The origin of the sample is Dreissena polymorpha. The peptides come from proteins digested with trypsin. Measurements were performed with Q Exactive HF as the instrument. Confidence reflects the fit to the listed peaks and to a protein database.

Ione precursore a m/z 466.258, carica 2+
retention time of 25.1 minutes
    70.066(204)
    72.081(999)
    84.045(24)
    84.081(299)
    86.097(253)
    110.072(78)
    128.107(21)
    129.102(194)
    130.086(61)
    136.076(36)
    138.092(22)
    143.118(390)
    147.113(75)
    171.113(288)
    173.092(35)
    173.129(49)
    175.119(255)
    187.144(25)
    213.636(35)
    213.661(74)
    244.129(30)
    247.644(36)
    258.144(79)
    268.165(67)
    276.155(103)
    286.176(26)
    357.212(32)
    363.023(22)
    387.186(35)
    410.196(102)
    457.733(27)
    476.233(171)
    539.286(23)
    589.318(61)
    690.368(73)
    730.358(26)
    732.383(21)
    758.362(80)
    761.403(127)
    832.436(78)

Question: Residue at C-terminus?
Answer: K = lysine.

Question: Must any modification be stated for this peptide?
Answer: No, none.

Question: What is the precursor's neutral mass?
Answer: In daltons, 930.501, from (m/z − 1.00728) × 2.

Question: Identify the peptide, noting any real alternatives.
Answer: {"VAATIAEEK": "99%"}

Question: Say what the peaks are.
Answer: y1 +K (147.113); y2 +E (276.155); y4 +AE (476.233); y5 +I (589.318); y6 +T (690.368); y7 +A (761.403); y8 +A (832.436); b2 +VA (171.113); y1-H2O (129.102); y1-NH3 (130.086); y2-H2O (258.144); y3-H2O (387.186); a2 (143.118); internal AT (173.092); internal AAT (244.129); internal ATI-H2O (268.165); internal ATI (286.176); internal AATI (357.212); imm. V (72.081); imm. E-H2O (84.045); imm. K-NH3 (84.081); imm. L/I (86.097)